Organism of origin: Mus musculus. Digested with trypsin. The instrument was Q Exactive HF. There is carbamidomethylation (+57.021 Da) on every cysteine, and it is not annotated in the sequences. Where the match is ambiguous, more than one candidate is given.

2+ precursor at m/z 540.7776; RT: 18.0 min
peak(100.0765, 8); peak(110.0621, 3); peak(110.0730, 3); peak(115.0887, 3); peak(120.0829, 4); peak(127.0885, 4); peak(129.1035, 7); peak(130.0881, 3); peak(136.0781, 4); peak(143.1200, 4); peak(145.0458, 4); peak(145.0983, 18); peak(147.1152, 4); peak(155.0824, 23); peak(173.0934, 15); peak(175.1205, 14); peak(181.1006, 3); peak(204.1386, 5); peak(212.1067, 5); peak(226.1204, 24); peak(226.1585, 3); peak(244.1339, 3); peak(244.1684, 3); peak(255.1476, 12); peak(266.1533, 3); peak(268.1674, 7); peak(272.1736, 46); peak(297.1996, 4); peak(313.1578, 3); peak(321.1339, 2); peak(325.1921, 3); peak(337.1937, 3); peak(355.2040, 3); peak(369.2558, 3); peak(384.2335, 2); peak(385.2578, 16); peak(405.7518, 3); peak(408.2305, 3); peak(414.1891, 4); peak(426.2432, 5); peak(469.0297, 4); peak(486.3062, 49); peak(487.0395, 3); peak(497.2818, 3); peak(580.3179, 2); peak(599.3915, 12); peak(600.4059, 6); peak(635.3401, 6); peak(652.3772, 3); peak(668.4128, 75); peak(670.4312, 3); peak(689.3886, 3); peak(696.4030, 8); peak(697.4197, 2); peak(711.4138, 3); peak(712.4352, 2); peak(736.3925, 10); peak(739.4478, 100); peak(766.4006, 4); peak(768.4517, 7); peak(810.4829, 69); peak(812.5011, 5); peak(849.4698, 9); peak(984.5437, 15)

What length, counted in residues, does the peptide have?
Number of residues: 10.

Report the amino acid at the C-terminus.
R, arginine.

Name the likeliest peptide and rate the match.
ATAAS(+79.97)LTIPR
Confidence in the match: 0.99
Lower-ranked matches: nothing close

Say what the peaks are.
y1 at 175.12, y2 at 272.17, y3 at 385.26, y4 at 486.31, y5 at 599.39, b2 at 173.09, b3 at 244.13, y2-NH3 at 255.15, y6-H3PO4 at 668.41, y7-H3PO4 at 739.45, y8-H3PO4 at 810.48, y8-H3PO4²⁺ at 405.75, b2-H2O at 155.08, b3-H2O at 226.12, b8-H3PO4 at 711.41, a2 at 145.10

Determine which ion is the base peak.
m/z 739.4478 is identified as y7-H3PO4, representing the last 7 residues (ASLTIPR), charge 1+ after loss of phosphoric acid.

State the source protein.
Tapasin (Tapbp, Q9R233), residues 450 to 459.

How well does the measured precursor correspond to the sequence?
The calculated m/z is 540.7761, so the error is +2.8 ppm.

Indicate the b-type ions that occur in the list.
b2 and b3.